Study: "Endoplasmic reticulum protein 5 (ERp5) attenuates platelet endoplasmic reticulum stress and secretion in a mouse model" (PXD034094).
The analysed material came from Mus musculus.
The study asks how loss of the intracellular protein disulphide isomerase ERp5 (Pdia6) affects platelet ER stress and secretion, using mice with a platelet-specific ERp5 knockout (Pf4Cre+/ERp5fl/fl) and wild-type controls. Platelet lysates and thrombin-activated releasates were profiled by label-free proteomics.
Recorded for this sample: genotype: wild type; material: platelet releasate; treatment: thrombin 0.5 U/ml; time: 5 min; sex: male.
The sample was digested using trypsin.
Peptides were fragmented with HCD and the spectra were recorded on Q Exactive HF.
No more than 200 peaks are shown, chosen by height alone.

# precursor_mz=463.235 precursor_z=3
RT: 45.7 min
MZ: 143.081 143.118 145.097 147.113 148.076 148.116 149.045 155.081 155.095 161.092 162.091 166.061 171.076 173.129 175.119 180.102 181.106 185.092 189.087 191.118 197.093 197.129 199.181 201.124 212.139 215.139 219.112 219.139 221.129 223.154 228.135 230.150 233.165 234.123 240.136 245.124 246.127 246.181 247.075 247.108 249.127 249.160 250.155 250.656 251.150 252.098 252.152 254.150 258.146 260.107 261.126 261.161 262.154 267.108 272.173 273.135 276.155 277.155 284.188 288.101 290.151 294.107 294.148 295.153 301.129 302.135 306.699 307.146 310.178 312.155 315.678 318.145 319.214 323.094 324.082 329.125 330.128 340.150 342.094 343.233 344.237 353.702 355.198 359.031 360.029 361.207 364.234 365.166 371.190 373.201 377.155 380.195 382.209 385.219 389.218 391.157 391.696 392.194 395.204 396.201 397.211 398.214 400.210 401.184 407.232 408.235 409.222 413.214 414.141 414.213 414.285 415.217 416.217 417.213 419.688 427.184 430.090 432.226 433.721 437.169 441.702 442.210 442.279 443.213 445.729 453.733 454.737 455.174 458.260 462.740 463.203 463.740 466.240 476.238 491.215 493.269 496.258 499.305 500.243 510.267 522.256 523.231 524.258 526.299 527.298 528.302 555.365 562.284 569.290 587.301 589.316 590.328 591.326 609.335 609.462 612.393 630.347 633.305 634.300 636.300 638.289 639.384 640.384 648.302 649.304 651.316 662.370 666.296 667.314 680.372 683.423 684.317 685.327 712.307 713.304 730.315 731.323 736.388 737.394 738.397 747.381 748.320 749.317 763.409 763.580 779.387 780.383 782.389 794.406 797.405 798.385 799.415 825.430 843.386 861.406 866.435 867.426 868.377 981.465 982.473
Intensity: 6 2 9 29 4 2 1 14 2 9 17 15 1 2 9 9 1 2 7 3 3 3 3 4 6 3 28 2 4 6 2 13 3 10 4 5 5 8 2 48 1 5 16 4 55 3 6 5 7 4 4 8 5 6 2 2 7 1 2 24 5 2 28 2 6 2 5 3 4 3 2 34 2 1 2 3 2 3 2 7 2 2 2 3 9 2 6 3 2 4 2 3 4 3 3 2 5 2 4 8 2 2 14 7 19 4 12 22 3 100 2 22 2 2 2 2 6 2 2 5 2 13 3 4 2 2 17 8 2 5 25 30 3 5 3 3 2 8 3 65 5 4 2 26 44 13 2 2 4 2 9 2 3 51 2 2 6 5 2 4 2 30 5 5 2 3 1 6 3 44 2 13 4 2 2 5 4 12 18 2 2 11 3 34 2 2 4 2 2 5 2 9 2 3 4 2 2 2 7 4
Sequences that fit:
- IHYLLN[-17.0265]EDIM[+15.9949]K, probability 75%
Observed mass: 1386.683 Da
What each peak is:
m/z 147.113: y1+
m/z 148.116: y1+ M+1
m/z 223.154: a2+
m/z 230.150: y2-CH4SO+
m/z 251.150: b2+
m/z 252.152: b2+ M+1
m/z 294.148: y2+
m/z 295.153: y2+ M+1
m/z 324.082: internal-N[-17.0265]ED-H2O
m/z 340.150: internal-LN[-17.0265]E
m/z 342.094: internal-N[-17.0265]ED
m/z 343.233: y3-CH4SO+
m/z 344.237: y3-CH4SO+ M+1
m/z 396.201: b3-H2O+
m/z 407.232: y3+
m/z 408.235: y3+ M+1
m/z 414.213: b3+
m/z 415.217: b3+ M+1
m/z 416.217: b3+ M+2
m/z 433.721: b7++
m/z 455.174: internal-LN[-17.0265]ED
m/z 458.260: y4-CH4SO+
m/z 499.305: a4+
m/z 522.256: y4+
m/z 527.298: b4+
m/z 528.302: b4+ M+1
m/z 587.301: y5-CH4SO+
m/z 684.317: y6-CH4SO+
m/z 737.394: b6+
m/z 738.397: b6+ M+1
m/z 748.320: y6+
m/z 749.317: y6+ M+1
m/z 797.405: y7-CH4SO+
m/z 843.386: y7-H2O+
m/z 861.406: y7+
m/z 866.435: b7+
m/z 981.465: b8+
m/z 982.473: b8+ M+1